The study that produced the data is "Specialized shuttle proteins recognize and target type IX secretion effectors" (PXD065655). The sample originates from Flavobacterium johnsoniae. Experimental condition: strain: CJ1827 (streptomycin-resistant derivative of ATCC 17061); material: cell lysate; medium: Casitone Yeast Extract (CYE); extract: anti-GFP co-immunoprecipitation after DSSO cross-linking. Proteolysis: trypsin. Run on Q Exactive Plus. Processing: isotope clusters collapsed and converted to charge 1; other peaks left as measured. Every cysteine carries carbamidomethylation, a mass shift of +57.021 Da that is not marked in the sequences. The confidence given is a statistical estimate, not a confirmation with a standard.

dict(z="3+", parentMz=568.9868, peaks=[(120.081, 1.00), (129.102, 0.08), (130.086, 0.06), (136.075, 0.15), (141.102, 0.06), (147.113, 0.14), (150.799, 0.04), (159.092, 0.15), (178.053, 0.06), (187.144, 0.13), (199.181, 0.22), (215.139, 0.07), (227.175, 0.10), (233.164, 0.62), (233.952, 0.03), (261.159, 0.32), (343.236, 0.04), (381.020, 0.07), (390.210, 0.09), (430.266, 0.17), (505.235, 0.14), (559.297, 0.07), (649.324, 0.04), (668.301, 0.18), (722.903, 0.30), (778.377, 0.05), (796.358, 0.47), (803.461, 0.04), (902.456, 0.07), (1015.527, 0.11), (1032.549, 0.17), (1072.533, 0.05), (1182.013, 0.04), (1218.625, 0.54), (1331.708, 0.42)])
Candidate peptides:
- FLIIWSFRPDSPVK, probability 0.99
Mods: none | Molecular formula: C84H125N19O19 | Error: -0.8 ppm | Cleavages seen: 7 of 13 | Measured neutral mass: 1703.939 Da | Residues whose order the peaks leave open: F1-L2, S6-D10, P12-V13
Marked peaks:
* 120.08 = imm(F)
* 129.10 = y(1)-H2O
* 130.09 = y(1)-NH3
* 147.11 = y(1)
* 159.09 = imm(W)
* 199.18 = internal LI-CO
* 227.18 = internal LI
* 233.16 = a(2)
* 261.16 = b(2)
* 343.24 = y(3)
* 430.27 = y(4)
* 722.90 = y(12)^2
* 1015.53 = y(9)-NH3
* 1032.55 = y(9)
* 1218.63 = y(10)
* 1331.71 = y(11)